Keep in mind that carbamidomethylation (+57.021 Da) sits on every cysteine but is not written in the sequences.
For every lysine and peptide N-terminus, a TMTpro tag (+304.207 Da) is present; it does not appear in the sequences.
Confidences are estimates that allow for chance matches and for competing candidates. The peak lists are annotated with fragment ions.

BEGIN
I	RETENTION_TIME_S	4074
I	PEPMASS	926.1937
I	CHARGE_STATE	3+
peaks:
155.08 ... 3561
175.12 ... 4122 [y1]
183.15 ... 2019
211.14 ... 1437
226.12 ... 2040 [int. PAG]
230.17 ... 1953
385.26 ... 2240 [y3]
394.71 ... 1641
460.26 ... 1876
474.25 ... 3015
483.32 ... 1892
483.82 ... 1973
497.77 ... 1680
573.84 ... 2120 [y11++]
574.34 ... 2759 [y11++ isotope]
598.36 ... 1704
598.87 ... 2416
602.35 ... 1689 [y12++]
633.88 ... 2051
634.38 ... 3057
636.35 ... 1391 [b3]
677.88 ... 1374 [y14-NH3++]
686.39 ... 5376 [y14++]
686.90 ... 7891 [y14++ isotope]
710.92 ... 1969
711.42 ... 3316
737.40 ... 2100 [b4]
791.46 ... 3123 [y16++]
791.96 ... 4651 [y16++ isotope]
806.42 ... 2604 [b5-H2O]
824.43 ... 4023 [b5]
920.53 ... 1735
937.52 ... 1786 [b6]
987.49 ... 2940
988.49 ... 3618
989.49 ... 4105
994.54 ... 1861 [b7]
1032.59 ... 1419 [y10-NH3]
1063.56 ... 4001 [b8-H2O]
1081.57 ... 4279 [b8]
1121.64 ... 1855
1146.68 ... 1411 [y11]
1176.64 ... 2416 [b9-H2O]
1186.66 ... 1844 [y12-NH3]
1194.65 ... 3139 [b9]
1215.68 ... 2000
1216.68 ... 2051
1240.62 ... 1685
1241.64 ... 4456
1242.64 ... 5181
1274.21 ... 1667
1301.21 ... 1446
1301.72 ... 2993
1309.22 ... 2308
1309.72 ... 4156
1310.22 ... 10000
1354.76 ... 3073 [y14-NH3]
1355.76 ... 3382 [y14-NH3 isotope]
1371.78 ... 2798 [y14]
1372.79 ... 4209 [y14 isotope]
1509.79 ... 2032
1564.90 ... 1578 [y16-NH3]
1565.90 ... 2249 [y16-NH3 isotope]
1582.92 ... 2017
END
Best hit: TETTSLGSLPLPAGPPATAPARPLR selected as M+1
P(correct): 0.85
Calculated mass: 2774.5615 Da
Explained intensity: 49%
Species: Homo sapiens

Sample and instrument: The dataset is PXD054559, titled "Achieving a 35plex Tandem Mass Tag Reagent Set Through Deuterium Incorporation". The sample material stems from Homo sapiens. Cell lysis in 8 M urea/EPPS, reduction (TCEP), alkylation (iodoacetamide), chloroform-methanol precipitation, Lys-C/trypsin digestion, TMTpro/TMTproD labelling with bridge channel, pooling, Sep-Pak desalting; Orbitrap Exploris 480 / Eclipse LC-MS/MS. Sample details: material: cells. Proteolytic enzyme: trypsin. The technique used to fragment the peptides was HCD.